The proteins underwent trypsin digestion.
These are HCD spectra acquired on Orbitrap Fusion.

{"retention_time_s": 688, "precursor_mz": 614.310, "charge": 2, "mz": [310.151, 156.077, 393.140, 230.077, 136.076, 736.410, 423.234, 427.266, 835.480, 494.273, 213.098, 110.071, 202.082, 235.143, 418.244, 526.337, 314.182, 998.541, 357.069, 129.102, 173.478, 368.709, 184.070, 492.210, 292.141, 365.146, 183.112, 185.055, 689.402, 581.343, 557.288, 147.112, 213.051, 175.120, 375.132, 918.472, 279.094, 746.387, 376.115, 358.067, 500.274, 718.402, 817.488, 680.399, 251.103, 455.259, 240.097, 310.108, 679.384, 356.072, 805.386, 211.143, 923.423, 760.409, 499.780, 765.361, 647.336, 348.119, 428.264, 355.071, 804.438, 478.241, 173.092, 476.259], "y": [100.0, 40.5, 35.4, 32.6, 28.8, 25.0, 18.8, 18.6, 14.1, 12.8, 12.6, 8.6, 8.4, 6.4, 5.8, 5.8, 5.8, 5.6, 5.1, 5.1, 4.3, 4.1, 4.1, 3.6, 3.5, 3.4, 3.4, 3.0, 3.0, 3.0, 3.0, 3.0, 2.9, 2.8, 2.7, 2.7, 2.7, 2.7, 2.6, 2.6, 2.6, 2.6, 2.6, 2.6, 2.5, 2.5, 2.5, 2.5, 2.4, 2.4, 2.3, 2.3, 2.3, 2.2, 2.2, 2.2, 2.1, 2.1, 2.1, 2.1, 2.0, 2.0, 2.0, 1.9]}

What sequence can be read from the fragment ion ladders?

The precursor at m/z 614.310, charge 2+, has a neutral mass of 1226.605 Da.

y series (read from the C-terminus; start 19.018, water plus a proton):
y1 156.077: +137.059 = H
y2 213.098: +57.021 = G
y3 310.151: +97.053 = P
y4 423.234: +113.083 = L/I
y5 494.273: +71.039 = A
y? 736.410: +242.137 = a gap that could be E + L/I, or K + N
y? 835.480: +99.070 = V
y? 998.541: +163.061 = Y
From: last y ion; to: whole peptide (MH+); difference: 229.07 = a gap that could be D + N

The b series goes from the N-terminus, and its starting value is a proton (1.007):
b2 230.077: +229.070 = a gap that could be D + N
b3 393.140: +163.063 = Y
b4 492.210: +99.070 = V
b? 805.386: +313.176 = residues left unassigned
b? 918.472: +113.086 = L/I
The whole peptide (MH+ - H2O) lies 291.13 above the last b ion, matching a gap that could be Q + Y

These singly charged ions give only part of the sequence: <229.070>YV<242.137>ALPGH. L is written for L/I.

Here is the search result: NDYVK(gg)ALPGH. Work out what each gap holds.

ND weighs 229.070, for the gap of 229.070.
K(gg) weighs 242.138, for the gap of 242.137.
Total: 1226.604 Da calculated, 1226.605 Da from the precursor.

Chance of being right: 99%
Ions assigned: 110.071 = Imm-H; 136.076 = Imm-Y; 156.077 = y1; 202.082 = a2; 211.143 = internal LP; 213.051 = b2-NH3; 213.098 = y2; 230.077 = b2; 292.141 = y3-H2O; 310.151 = y3; 314.182 = internal K(gg)A; 365.146 = a3; 368.709 = y6²⁺; 375.132 = b3-H2O; 376.115 = b3-NH3; 393.140 = b3; 418.244 = y7²⁺; 423.234 = y4; 427.266 = internal K(gg)AL; 492.210 = b4; 494.273 = y5; 499.780 = y8²⁺; 526.337 = internal VK(gg)AL; 557.288 = y9²⁺; 736.410 = y6; 805.386 = b6; 835.480 = y7; 918.472 = b7; 998.541 = y8